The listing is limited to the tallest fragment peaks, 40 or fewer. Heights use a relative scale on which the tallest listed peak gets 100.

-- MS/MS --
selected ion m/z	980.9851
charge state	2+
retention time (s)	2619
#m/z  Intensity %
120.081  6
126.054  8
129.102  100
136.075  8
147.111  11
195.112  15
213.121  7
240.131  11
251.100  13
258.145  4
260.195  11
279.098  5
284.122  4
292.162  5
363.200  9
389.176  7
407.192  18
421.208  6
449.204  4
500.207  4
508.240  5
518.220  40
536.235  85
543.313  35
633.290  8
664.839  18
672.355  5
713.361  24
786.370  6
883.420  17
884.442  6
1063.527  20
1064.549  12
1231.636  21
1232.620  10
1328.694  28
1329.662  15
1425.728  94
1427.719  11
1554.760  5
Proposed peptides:
* DYKEPPPAPFFEPGELK	0.99
PTMs: none; Mass error: -3.2 ppm; Explained intensity: 84%; Backbone bonds with an ion: 10 of 16; Taxon: Arabidopsis thaliana; Neutral mass: 1959.956 Da
Peak labels:
- 120.081: imm. F
- 129.102: y1-H2O
- 136.075: imm. Y
- 147.111: y1
- 195.112: int PP
- 251.100: a2
- 258.145: int KE
- 260.195: y2
- 279.098: b2
- 284.122: int EPG
- 363.200: int PPPA
- 389.176: b3-H2O
- 407.192: b3
- 421.208: int YKE
- 508.240: a4
- 518.220: b4-H2O
- 536.235: b4
- 543.313: y5
- 633.290: b5
- 664.839: y12^2
- 672.355: y6
- 713.361: y13^2
- 1063.527: y9
- 1231.636: y11
- 1328.694: y12
- 1425.728: y13
- 1554.760: y14

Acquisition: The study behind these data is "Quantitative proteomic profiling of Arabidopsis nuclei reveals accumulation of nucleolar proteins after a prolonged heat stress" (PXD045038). Derived from Arabidopsis thaliana. Proteins were digested with trypsin. The mass spectrometer used for acquisition was Q Exactive Plus.